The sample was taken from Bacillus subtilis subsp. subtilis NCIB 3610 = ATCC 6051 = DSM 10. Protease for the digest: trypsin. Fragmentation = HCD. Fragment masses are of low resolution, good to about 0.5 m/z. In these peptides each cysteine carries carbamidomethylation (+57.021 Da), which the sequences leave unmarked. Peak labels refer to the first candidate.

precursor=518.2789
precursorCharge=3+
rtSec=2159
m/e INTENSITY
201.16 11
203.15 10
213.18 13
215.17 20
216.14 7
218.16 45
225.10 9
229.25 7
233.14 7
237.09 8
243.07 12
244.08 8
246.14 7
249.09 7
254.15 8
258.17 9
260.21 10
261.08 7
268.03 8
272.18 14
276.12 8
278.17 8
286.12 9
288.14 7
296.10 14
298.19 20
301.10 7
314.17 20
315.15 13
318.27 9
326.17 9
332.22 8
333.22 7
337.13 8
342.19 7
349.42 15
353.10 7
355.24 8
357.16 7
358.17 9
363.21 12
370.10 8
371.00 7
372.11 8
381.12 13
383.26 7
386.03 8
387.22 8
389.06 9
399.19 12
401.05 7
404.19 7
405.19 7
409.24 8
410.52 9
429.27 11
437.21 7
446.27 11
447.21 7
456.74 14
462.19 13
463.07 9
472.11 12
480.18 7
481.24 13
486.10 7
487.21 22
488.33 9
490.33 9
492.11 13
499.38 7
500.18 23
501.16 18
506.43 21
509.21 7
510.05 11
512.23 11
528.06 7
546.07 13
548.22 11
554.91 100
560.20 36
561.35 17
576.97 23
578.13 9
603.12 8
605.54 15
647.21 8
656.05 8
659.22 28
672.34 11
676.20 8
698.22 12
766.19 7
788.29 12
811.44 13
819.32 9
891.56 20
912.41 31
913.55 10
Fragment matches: y2 +AK = 218.16; y4 +ED = 462.19; y6 +HV = 698.22; y7 +L = 811.44; y8 +T = 912.41; y8++ = 456.74; y9++ +V = 506.43; y10++ +P = 554.91; b3 +ETT = 332.22; y2-NH3 = 201.16; b3-H2O = 314.17; a2 = 203.15; y8 iso1 = 913.55
Best match: ETTIPVTLHVEDAK (99%)
Molecular formula: C68H113N17O24
Monoisotopic mass: 1551.8144 Da
Neutral mass: 1551.815 Da
Residues the ladder does not order: E1-T3, H9-V10, E11-D12, A13-K14